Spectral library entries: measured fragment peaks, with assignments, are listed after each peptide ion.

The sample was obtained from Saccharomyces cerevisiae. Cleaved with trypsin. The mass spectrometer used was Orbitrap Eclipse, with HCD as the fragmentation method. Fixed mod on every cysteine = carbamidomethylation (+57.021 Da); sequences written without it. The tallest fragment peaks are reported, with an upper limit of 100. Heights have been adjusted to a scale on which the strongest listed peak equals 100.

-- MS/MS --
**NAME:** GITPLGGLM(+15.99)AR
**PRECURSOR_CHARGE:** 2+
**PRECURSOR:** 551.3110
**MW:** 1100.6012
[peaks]
110.071,11
120.081,13
126.091,47
136.076,10
143.118,46 [a2]
171.113,39 [b2]
173.129,33
175.119,22 [y1]
181.559,9
181.570,24
183.113,6
183.150,40
185.093,6
187.108,5
187.144,12
199.108,8
200.140,48
201.124,13
211.145,17
213.088,5
217.083,7
226.156,6
228.135,24 [int(LGG)]
245.077,11
254.150,6 [b3-H2O]
258.145,12
268.166,6 [int(PLG)]
272.161,22 [b3]
276.102,8
286.141,5
325.188,5 [int(PLGG)]
342.130,5
351.204,6 [b4-H2O]
383.733,8 [y8-CH4SO 2+]
388.184,6
389.193,5
406.196,8
407.207,5
415.732,100 [y8 2+]
416.181,8
424.206,7
425.168,8
425.252,5
431.238,9
434.191,17
435.203,9
452.201,13
453.214,7
457.252,6 [y9-H2O 2+]
459.236,9
462.185,12
466.256,28 [y9 2+]
471.181,10
480.196,47
481.208,38
494.784,16
498.207,19
499.299,5 [y5-CH4SO]
510.269,10
516.261,20
520.737,9
521.237,9
526.216,8
542.242,5
542.304,7 [precursor-H2O 2+]
544.321,6
556.321,28 [y6-CH4SO]
559.292,8
563.299,15 [y5]
601.317,9
615.330,9
620.320,98 [y6]
643.342,8
645.359,18
663.323,13
669.407,13 [y7-CH4SO]
676.416,5
729.359,7
730.359,27
733.404,47 [y7]
743.413,8
762.391,29
766.459,53 [y8-CH4SO]
771.370,5
780.935,11
788.464,11
800.393,6
801.399,20
830.457,78 [y8]
836.465,7
867.510,6 [y9-CH4SO]
875.475,51
891.506,14
900.462,19
914.483,12 [y9-NH3]
925.525,6
931.506,9 [y9]
996.561,14
998.556,10
1001.516,13
Probability correct: 99%

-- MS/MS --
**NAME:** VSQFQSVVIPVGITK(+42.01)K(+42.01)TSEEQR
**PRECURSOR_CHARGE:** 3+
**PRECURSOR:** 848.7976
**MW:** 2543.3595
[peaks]
159.113,4 [a2]
169.134,17 [int(PV-CO)]
175.119,14 [y1]
181.561,11
181.571,9
187.108,5 [b2]
197.129,10 [int(PV)]
216.099,9 [int(SQ)]
228.135,4
254.150,34 [int(PVG)]
268.166,6 [int(SVV-H2O)]
272.161,13 [int(TK(+42.01))]
276.135,11 [int(QF)]
286.177,12 [int(SVV)]
297.157,16 [b3-H2O]
303.178,24 [y2]
315.167,13 [b3]
339.240,13
341.219,6 [int(K(+42.01)K(+42.01))]
345.157,4 [int(SQF-H2O)]
363.167,10 [int(SQF)]
367.235,18 [int(IPVG)]
396.225,3
404.194,4 [int(QFQ)]
414.236,7 [int(QSVV)]
424.256,5 [int(TK(+42.01)K(+42.01)-H2O)]
432.221,21 [y3]
434.241,6 [a4]
442.267,12 [int(TK(+42.01)K(+42.01))]
444.225,8 [b4-H2O]
450.272,6
462.236,11 [b4]
468.283,8 [int(PVGIT)]
473.215,4
474.200,3
480.319,4
483.258,4
485.310,4
491.227,11 [int(SQFQ)]
531.257,3
543.302,4
545.281,13 [y8 2+]
561.263,18 [y4]
561.306,5
572.284,5 [b5-H2O]
573.271,5 [b5-NH3]
586.800,5 [y9-H2O 2+]
590.295,12 [b5]
595.806,14 [y9 2+]
620.379,6
630.328,6
638.388,7 [int(PVGITK(+42.01))]
641.307,5
642.293,4
648.296,46 [y5]
655.415,8
659.316,14 [b6-H2O]
674.389,4
677.327,11 [b6]
680.858,4 [y11 2+]
689.363,4
730.392,7 [y12 2+]
731.335,5 [y6-H2O]
732.324,3 [y6-NH3]
740.376,4
741.361,5
748.401,4 [a7]
749.344,100 [y6]
758.385,21 [b7-H2O]
769.914,15 [y13-H2O 2+]
776.395,23 [b7]
778.919,52 [y13 2+]
802.448,4
808.494,10
826.453,3 [y14-H2O 2+]
835.461,10 [y14 2+]
857.453,14 [b8-H2O]
871.465,4
875.463,27 [b8]
889.479,9
891.527,3
901.439,7 [y7-H2O]
909.542,5
919.450,88 [y7]
970.538,9 [b9-H2O]
988.548,23 [b9]
1071.547,4 [y8-H2O]
1073.547,5
1089.556,52 [y8]
1172.595,6 [y9-H2O]
1190.604,86 [y9]
1241.691,4 [b12]
1303.689,12 [y10]
1342.701,5 [y11-H2O]
1360.711,53 [y11]
1459.781,7 [y12]
1538.826,10 [y13-H2O]
1556.834,56 [y13]
1669.916,3 [y14]
1670.914,4 [y14 M+1]
Probability correct: 90%